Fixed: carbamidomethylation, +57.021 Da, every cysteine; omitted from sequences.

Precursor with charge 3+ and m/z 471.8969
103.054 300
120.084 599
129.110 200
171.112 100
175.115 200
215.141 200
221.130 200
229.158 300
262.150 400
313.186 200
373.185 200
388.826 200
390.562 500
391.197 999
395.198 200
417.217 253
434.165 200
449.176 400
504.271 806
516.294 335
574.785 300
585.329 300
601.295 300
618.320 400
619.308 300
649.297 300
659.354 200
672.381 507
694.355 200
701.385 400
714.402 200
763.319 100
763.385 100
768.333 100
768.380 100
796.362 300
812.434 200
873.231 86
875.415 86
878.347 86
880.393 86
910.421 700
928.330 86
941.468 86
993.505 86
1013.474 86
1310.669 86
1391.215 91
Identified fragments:
262.15	y2 +SR
391.20	y3 +E
504.27	y4 +L
618.32	y5 +N
649.30	b5
796.36	b6 +F
910.42	b7 +N
373.19	y3-H2O
601.30	y5-NH3
221.13	a2
120.08	immonium F
Interpretation: FTRDEFNLESR
Assignment confidence: confident
Modified residues: none | Theoretical neutral mass: 1412.6684 Da | Intensity explained: 41% | Measured neutral mass: 1412.669 Da | Order not fixed by the main ion series: F1-E5, S10-R11

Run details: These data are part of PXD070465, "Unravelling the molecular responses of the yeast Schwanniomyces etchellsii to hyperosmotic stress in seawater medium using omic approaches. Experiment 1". Sample conditions: organism: Schwanniomyces etchellsii; strain: CECT 11406; material: yeast cells. The protein sample was treated with trypsin for digestion. Data were collected on TripleTOF 6600+.